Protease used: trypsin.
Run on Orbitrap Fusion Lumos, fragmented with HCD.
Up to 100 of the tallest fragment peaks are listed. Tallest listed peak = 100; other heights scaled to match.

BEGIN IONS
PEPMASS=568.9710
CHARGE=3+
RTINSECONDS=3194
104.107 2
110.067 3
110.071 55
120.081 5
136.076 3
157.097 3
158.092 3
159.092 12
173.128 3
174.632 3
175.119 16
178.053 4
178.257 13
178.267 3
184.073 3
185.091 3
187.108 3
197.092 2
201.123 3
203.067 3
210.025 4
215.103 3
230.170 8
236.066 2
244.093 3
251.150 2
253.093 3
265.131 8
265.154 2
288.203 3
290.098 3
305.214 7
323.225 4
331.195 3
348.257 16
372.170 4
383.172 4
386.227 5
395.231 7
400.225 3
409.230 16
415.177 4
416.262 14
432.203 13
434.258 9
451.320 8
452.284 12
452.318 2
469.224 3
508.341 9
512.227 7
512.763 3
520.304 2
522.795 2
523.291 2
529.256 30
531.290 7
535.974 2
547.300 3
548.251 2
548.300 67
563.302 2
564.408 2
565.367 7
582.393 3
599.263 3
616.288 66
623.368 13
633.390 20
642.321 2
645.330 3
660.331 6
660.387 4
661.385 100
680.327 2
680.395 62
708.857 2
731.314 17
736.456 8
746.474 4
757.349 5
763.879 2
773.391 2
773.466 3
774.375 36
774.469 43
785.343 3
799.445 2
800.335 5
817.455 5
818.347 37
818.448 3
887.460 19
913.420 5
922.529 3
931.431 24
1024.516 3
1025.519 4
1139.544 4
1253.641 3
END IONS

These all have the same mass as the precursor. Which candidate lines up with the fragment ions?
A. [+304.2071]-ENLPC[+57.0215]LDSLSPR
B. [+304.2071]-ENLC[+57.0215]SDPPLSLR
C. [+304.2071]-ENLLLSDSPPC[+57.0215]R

Candidate C. Ion types: b and y; matched: 4 for A, 5 for B and 12 for C.

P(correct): 99%
Explained peaks: 157.097 is SP-CO internal, 158.092 is y1-NH3, 173.128 is LS-CO internal, 175.119 is y1, 185.091 is SP internal, 201.123 is LS internal, 203.067 is SD internal, 265.131 is y4^2, 290.098 is SDS internal, 305.214 is whole tag, 415.177 is y3-NH3, 432.203 is y3, 434.258 is b1, 512.227 is y4-NH3, 520.304 is a2, 529.256 is y4, 548.300 is b2, 599.263 is y5-NH3, 616.288 is y5, 633.390 is a3, 661.385 is b3, 731.314 is y6, 746.474 is a4, 774.469 is b4, 800.335 is y7-H2O, 818.347 is y7, 913.420 is y8-H2O, 931.431 is y8, 1253.641 is y11-H2O